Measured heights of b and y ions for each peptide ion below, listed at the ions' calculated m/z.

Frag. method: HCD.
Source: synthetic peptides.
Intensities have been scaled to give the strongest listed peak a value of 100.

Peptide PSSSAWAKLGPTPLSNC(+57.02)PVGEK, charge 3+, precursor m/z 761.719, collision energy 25
147.113 19 y1
185.092 58 b2
272.124 17 b3
333.177 18 y3
359.156 18 b4
430.193 36 b5
493.259 7 b10(2+)
529.298 18 y5
550.774 89 y10(2+)
592.309 27 b12(2+)
616.273 36 b6
640.835 9 b13(2+)
649.824 14 y12(2+)
678.335 17 y13(2+)
687.310 27 b7
689.329 19 y6
697.377 14 b14(2+)
734.877 8 y14(2+)
798.924 32 y15(2+)
803.372 15 y7
815.405 12 b8
834.443 50 y16(2+)
877.930 11 b17(2+)
890.404 46 y8
927.483 100 y17(2+)
928.489 62 b9
963.001 37 y18(2+)
985.510 14 b10
1003.488 17 y9
1004.501 14 b20(2+)
1006.517 37 y19(2+)
1050.033 75 y20(2+)
1093.549 68 y21(2+)
1100.541 72 y10
1183.611 19 b12
1298.641 13 y12
1355.662 24 y13

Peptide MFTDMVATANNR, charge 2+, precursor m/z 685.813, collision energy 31
175.119 4 y1
279.116 23 b2
289.162 2 y2
380.164 7 b3
403.205 7 y3
474.242 14 y4
495.191 12 b4
575.290 34 y5
626.231 4 b5
646.327 100 y6
725.300 1 b6
745.395 55 y7
796.337 1 b7
876.436 28 y8
991.463 26 y9
1092.510 43 y10
1239.579 4 y11

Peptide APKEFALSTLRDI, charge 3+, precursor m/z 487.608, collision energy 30
132.102 10 y1
169.097 6 b2
287.155 3 b5(2+)
297.192 3 b3
309.184 11 y5(2+)
322.674 6 b6(2+)
352.701 4 y6(2+)
379.216 2 b7(2+)
403.230 15 y3
422.732 2 b8(2+)
426.235 4 b4
516.314 37 y4
573.303 16 b5
617.362 48 y5
644.340 70 b6
646.864 3 y11(2+)
695.390 3 y12(2+)
704.394 100 y6
757.424 13 b7
817.478 13 y7
844.456 2 b8

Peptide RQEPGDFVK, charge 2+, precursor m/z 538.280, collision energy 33
147.113 51 y1
246.181 18 y2
285.167 3 b2
342.159 6 b6(2+)
393.250 19 y3
414.210 21 b3
415.693 3 b7(2+)
465.227 1 b8(2+)
508.277 1 y4
511.262 1 b4
565.298 1 y5
568.284 3 b5
662.351 10 y6
683.311 100 b6
791.393 1 y7
830.379 72 b7
919.452 1 y8
929.448 36 b8

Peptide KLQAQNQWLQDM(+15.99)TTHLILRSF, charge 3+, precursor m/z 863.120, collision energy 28
166.086 100 y1
242.186 34 b2
253.118 44 y2
370.245 46 b3
409.219 50 y3
441.282 25 b4
443.269 44 y7(2+)
493.793 15 y8(2+)
522.303 84 y4
544.317 18 y9(2+)
569.341 15 b5
617.834 46 y10(2+)
635.388 87 y5
675.348 28 y11(2+)
739.377 34 y12(2+)
748.472 98 y6
795.919 50 y13(2+)
811.442 70 b7
885.531 59 y7
888.959 67 y14(2+)
920.444 22 b15(2+)
952.988 25 y15(2+)
976.986 17 b16(2+)
986.578 49 y8
997.521 35 b8
1010.009 38 y16(2+)
1033.528 30 b17(2+)
1074.039 43 y17(2+)
1087.626 38 y9
1109.557 49 y18(2+)
1110.605 35 b9
1173.587 39 y19(2+)
1230.129 39 y20(2+)

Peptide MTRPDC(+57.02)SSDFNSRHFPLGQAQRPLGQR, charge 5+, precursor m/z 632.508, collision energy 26
175.119 4 y1
233.095 2 b2
381.157 6 b6(2+)
389.197 5 b3
424.673 6 b7(2+)
427.751 1 y7(2+)
440.921 56 y12(3+)
463.270 3 y8(2+)
468.189 2 b8(2+)
489.944 11 y13(3+)
525.703 5 b9(2+)
527.299 4 y9(2+)
555.810 36 y10(2+)
564.572 14 b14(3+)
570.336 3 y5
601.276 9 b5
612.352 17 y11(2+)
613.595 26 b15(3+)
616.675 7 y16(3+)
645.946 4 b16(3+)
654.689 17 y17(3+)
660.878 100 y12(2+)
683.640 7 b17(3+)
702.648 2 b18(3+)
703.712 23 y18(3+)
734.413 4 y13(2+)
742.054 27 y19(3+)
761.307 3 b6
771.065 28 y20(3+)
777.825 5 b13(2+)
800.076 11 y21(3+)
846.354 24 b14(2+)
919.888 17 b15(2+)
1050.398 5 b9